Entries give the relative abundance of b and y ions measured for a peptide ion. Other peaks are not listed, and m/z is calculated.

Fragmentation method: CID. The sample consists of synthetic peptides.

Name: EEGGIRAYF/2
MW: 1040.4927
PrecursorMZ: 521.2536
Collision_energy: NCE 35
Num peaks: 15
166.086 828 y1
259.092 122 b2
329.150 414 y2
363.700 49 y6++
392.211 244 y7++
400.187 146 y3
438.714 317 b8++
486.219 73 b5
556.288 999 y4
642.321 49 b6
669.372 122 y5
713.358 73 b7
726.393 49 y6
783.415 439 y7
876.421 268 b8

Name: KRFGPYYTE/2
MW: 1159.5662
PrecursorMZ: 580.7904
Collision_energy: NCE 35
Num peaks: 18
245.150 11 b4++
249.108 678 y2
285.203 126 b2
293.677 23 b5++
375.208 103 b6++
412.171 184 y3
432.272 92 b3
456.740 632 b7++
489.293 115 b4
507.264 999 b8++
516.743 126 y8++
672.288 80 y5
729.309 80 y6
749.409 620 b6
876.377 115 y7
912.473 964 b7
1013.520 92 b8
1032.479 207 y8

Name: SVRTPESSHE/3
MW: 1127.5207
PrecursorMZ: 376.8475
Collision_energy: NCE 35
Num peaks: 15
148.060 10 y1
187.108 110 b2
222.632 10 b4++
230.095 20 y4++
271.158 60 b5++
285.119 20 y2
335.680 200 b6++
343.209 160 b3
444.257 70 b4
459.183 270 y4
471.717 999 y8++
491.241 20 b9++
521.252 70 y9++
588.226 30 y5
670.352 10 b6

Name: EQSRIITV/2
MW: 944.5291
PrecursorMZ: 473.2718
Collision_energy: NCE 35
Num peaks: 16
219.134 973 y2
251.124 26 b4++
258.108 66 b2
332.218 66 y3
345.140 39 b3
364.208 53 b6++
408.751 683 y7++
414.732 999 b7++
445.302 749 y4
501.242 13 b4
601.403 39 y5
614.326 39 b5
688.435 79 y6
727.410 381 b6
816.494 79 y7
828.457 210 b7

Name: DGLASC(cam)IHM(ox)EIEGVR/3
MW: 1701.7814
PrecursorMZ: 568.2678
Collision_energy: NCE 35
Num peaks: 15
286.140 140 b3
287.171 10 y5++
331.209 10 y3
357.177 70 b4
444.209 10 b5
460.251 30 y4
493.740 60 y8++
550.282 150 y9++
604.240 10 b6
622.276 20 b11++
630.297 90 y10++
673.813 529 y11++
709.332 999 y12++
717.324 20 b7
765.874 30 y13++

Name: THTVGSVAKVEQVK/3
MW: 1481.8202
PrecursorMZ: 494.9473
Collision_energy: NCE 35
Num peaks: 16
239.114 175 b2
340.162 27 b3
365.727 27 y6++
401.245 40 y7++
490.780 27 b10++
503.282 27 y4
522.806 67 y10++
572.340 149 y11++
602.351 95 y5
619.330 27 b12++
622.864 999 y12++
668.865 40 b13++
682.352 27 b7
730.446 40 y6
753.389 40 b8
801.483 27 y7

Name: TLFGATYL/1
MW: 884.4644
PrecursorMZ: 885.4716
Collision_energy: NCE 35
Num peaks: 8
295.165 23 y2
467.250 46 y4
490.266 163 b5
524.271 116 y5
591.314 395 b6
671.340 581 y6
754.377 999 b7
784.424 70 y7

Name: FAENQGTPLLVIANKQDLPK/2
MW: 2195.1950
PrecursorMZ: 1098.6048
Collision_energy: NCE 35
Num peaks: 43
348.155 10 b3
357.250 100 y3
462.198 20 b4
472.277 50 y4
563.335 20 y10++
590.257 40 b5
600.335 70 y5
619.877 10 y11++
647.278 10 b6
676.419 20 y12++
724.945 50 y13++
728.430 80 y6
748.326 70 b7
798.941 20 b15++
803.980 50 y15++
842.473 160 y7
845.379 20 b8
868.009 70 y16++
913.510 420 y8
920.484 20 b17++
925.031 260 y17++
958.463 50 b9
977.026 30 b18++
989.552 140 y18++
1025.071 40 y19++
1025.552 70 b19++
1026.594 509 y9
1071.547 90 b10
1125.663 350 y10
1170.615 90 b11
1238.747 220 y11
1283.699 60 b12
1351.831 30 y12
1354.737 40 b13
1448.884 999 y13
1468.779 10 b14
1549.931 80 y14
1596.874 10 b15
1606.953 200 y15
1724.933 30 b16
1735.011 20 y16
1839.960 150 b17
1953.044 140 b18

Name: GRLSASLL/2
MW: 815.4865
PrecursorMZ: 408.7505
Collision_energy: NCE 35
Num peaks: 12
132.102 220 y1
214.130 10 b2
245.186 90 y2
332.218 40 y3
343.203 460 b7++
380.240 20 y7++
403.255 20 y4
414.246 10 b4
485.283 80 b5
572.315 150 b6
603.371 20 y6
685.399 999 b7